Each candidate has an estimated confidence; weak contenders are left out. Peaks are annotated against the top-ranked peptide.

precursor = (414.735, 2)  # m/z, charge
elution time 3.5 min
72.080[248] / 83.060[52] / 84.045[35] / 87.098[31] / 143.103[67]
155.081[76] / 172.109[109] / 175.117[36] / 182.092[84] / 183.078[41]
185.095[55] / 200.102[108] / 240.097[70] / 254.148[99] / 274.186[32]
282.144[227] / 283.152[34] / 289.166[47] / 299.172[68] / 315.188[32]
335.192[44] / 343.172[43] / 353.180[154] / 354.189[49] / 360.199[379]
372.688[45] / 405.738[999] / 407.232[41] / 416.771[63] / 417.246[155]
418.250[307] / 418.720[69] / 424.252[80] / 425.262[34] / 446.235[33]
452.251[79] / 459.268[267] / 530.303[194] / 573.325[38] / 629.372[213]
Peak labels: [(72.080, "immonium V"), (84.045, "immonium Q-NH3"), (172.109, "a2+"), (175.117, "y1+"), (182.092, "b2-H2O+"), (183.078, "b2-NH3+"), (200.102, "b2+"), (282.144, "b3-NH3+"), (289.166, "y2+"), (299.172, "b3+"), (315.188, "y6++"), (343.172, "y3-NH3+"), (353.180, "b4-NH3+"), (360.199, "y3+"), (405.738, "precursor-H2O++"), (452.251, "b5-NH3+"), (459.268, "y4+"), (530.303, "y5+"), (629.372, "y6+")]
Potential peptides:
* QAVAVANR, 0.99
Mods: none | Chemical formula: C34H61N13O11 | Monoisotopic mass: 827.4613 Da | Explained intensity: 70% | Cleavages seen: 6 of 7 | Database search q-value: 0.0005 | Protein's organism: Pseudomonas putida | Measured neutral mass: 827.455 Da

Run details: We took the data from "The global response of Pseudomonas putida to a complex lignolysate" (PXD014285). Sampled organism(s): Pseudomonas putida KT2440. Sample details: strain: KT2440; material: cell pellet; time: 10 hours. Digestion enzyme: trypsin. Instrument used: 6550 iFunnel Q-TOF LC/MS.